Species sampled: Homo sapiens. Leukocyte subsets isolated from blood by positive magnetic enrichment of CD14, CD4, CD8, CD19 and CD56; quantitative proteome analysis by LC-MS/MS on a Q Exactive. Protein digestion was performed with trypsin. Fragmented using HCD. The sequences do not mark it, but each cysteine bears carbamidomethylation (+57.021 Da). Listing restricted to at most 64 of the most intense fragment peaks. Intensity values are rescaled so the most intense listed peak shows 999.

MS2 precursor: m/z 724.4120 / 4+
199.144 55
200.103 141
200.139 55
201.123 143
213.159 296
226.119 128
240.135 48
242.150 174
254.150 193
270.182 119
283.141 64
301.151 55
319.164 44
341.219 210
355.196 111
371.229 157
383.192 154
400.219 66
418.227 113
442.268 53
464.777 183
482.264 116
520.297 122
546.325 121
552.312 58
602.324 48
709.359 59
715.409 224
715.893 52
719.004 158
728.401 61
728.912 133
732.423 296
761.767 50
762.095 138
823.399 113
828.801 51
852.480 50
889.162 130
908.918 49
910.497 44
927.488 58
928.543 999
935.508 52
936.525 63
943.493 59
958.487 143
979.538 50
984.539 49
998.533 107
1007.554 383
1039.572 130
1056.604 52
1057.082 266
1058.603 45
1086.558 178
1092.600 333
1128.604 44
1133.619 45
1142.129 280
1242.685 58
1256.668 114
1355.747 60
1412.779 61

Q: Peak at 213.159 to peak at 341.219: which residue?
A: The two peaks differ by 128.060; this matches glutamine (Q), residue mass 128.059.

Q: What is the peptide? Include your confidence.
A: VLQATVVAVGSGSKGKGGEIQPVSVKVGDK
How sure: 99%

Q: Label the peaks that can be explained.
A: 319.16 y3 +GDK, 418.23 y4 +V, 546.33 y5 +K, 732.42 y7 +SV, 928.54 y9 +PV, 464.78 y9^2, 1056.60 y10 +Q, 1355.75 y13 +GEI, 1412.78 y14 +G, 935.51 y19^2, 1007.55 y21^2 +GS, 1057.08 y22^2 +V, 1092.60 y23^2 +A, 1142.13 y24^2 +V, 761.77 y24^3, 213.16 b2 +VL, 341.22 b3 +Q, 301.15 y3-H2O, 400.22 y4-H2O, 715.41 y7-NH3, 1039.57 y10-NH3, 520.30 y10-NH3^2, 998.53 y21-H2O^2, 1133.62 y24-NH3^2, 199.14 internal-VV, 200.10 internal-QA, 201.12 internal-TV, 226.12 internal-QP, 242.15 internal-LQ, 270.18 internal-VVA, 371.23 internal-ATVV

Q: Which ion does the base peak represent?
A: m/z 928.543 represents y9, namely the last 9 residues (PVSVKVGDK), charge 1+.

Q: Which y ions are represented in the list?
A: y3, y4, y5, y7, y9, y10, y13, y14, y19, y21, y22, y23 and y24.